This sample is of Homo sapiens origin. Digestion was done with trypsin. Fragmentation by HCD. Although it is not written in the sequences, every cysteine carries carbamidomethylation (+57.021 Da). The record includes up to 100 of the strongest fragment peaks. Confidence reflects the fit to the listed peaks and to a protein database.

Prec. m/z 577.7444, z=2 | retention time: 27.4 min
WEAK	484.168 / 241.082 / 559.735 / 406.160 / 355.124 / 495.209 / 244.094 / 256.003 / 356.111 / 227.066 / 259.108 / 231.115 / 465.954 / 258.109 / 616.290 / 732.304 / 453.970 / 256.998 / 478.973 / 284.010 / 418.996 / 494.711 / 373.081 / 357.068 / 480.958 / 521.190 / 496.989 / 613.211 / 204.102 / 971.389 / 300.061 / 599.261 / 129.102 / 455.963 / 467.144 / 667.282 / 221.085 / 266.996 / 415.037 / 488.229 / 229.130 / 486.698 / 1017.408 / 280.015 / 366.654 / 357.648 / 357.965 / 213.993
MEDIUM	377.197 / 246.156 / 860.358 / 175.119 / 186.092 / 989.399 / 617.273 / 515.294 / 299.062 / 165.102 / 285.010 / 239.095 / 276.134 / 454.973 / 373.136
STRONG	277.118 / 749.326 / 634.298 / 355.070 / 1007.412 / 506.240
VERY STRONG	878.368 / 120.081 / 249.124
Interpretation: FQ[Deamidated]EDQEMAR
Match confidence: high, 99%
Elemental formula: C47H71N13O19S
Calculated monoisotopic mass: 1153.4710 Da
Protein: Ribosome quality control complex subunit TCF25 (TCF25, Q9BQ70)
Residues: 298-306
Taxon: Homo sapiens
Measured neutral mass: 1153.474 Da
Order not shown by the fragments: none
Fragment matches: {"120.081": "Imm-F", "175.119": "y1", "229.130": "y2-17", "244.094": "DQ internal", "246.156": "y2", "249.124": "a2", "258.109": "QE internal", "259.108": "b2-18", "277.118": "b2", "355.124": "EDQ-18 internal", "366.654": "y6-17(2+)", "373.136": "EDQ internal", "377.197": "y3", "406.160": "b3", "488.229": "y4-18", "506.240": "y4", "521.190": "b4", "616.290": "y5-18", "617.273": "y5-17", "634.298": "y5", "732.304": "y6-17", "749.326": "y6", "860.358": "y7-18", "878.368": "y7", "989.399": "y8-18", "1007.412": "y8"}